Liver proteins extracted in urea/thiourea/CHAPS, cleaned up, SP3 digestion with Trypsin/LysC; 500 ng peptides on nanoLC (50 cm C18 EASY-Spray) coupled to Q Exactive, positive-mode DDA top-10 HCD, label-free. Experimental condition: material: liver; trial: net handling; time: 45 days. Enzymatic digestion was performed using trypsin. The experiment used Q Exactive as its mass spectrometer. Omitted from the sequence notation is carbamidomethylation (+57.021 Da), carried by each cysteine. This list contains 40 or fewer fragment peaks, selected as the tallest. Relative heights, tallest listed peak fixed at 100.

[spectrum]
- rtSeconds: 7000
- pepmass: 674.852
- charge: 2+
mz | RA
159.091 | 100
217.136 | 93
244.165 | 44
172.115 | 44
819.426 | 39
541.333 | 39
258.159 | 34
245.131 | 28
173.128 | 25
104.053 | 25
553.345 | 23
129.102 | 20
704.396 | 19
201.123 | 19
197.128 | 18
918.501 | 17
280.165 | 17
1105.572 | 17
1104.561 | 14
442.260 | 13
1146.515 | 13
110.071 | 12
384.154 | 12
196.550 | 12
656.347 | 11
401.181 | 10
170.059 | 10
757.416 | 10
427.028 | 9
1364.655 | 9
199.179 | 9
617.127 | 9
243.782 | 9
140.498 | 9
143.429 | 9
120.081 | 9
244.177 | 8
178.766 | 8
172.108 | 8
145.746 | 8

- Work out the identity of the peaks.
  y2 = 244.165 | y5 = 541.333 | y6 = 704.396 | y7 = 819.426 | y8 = 918.501 | y9 = 1104.561 | b2 = 245.131 | y1-18 = 129.102 | a2 = 217.136 | SL-28 internal = 173.128 | SL internal = 201.123 | WVD internal = 401.181 | imm M = 104.053 | imm W = 159.091 | y9 isotope = 1105.572

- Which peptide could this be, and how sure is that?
  MIWVDYPSLPK - confident